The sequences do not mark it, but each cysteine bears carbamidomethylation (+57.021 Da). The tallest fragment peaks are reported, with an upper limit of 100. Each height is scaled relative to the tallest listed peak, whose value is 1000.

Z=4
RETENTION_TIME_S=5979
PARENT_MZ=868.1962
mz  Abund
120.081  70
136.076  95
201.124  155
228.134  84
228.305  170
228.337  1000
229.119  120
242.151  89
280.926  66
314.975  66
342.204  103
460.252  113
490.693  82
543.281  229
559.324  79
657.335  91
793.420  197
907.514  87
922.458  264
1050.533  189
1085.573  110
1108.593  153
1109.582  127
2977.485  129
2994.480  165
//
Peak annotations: 460.252: y4, 559.324: y5, 793.420: y7, 922.458: y8, 1050.533: y9, 229.119: b2, 342.204: b3, 907.514: b8, 1108.593: b10, 201.124: a2, 136.076: immonium Y
Peptide call: DLLIAHMLSNLNSDINITEAQIQEYAVNAQK
Probability: 0.90
Monoisotopic mass: 3468.7559 Da
Protein match: Peptidyl-prolyl cis-trans isomerase SurA (NCTC10529_00212, A0AAX2J157)
Location: 135-165
Species: Kingella kingae
Neutral mass: 3468.756 Da
Order not fixed by the main ion series: D1-L2, I4-L8, S9-N10, L11-I22, Y25-A26, N28-K31

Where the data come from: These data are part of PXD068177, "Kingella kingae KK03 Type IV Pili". The sample material stems from Kingella kingae PYKK081. The digesting enzyme was trypsin. Tandem mass spectra were obtained on Orbitrap Exploris 480.